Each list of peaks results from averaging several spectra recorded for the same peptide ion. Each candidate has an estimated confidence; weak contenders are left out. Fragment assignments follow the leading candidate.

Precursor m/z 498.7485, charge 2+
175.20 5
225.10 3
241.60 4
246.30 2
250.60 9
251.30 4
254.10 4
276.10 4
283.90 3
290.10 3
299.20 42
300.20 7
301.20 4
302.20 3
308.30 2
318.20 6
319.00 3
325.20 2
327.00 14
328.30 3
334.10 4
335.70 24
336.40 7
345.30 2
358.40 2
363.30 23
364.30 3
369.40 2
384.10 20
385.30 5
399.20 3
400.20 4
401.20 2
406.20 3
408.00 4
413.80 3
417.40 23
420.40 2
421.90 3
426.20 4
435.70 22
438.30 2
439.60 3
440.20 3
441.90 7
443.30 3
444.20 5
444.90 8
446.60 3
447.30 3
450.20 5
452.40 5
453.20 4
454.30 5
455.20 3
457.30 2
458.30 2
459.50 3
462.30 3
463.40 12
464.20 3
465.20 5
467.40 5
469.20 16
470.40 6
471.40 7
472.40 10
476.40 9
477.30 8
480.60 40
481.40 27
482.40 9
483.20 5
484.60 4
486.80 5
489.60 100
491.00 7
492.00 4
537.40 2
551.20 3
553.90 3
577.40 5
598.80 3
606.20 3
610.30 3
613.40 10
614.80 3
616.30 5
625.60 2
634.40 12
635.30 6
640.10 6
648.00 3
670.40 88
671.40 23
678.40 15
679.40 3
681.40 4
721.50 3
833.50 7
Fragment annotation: y1 at 175.20 | y3 at 363.30 | y4++ at 250.60 | y5 at 613.40 | y6 at 670.40 | y6++ at 335.70 | y7 at 833.50 | y7++ at 417.40 | b3 at 384.10 | b5 at 634.40 | b6 at 721.50 | b5-H2O at 616.30 | a2 at 299.20 | b2 or y6-H2O++ at 327.00 | p-H2O++ at 489.60 | y3 13C at 364.30 | b3 13C at 385.30 | b5 13C at 635.30 | y6 13C at 671.40
Sequences that fit: {"YYGLHSTR": 0.99}
PTMs: none
Molecular formula: C45H65N13O13
Calculated monoisotopic mass: 995.4825 Da
Matched intensity: 49%
Protein match: Probable NAD-specific glutamate dehydrogenase (gdh2, Q9USN5)
Protein positions: 341-348
Organism: Schizosaccharomyces pombe
Order not fixed by the main ion series: none

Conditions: Origin (species): Schizosaccharomyces pombe. Method used for fragmentation: CID. The fragment scans are low resolution (about ±0.5 m/z).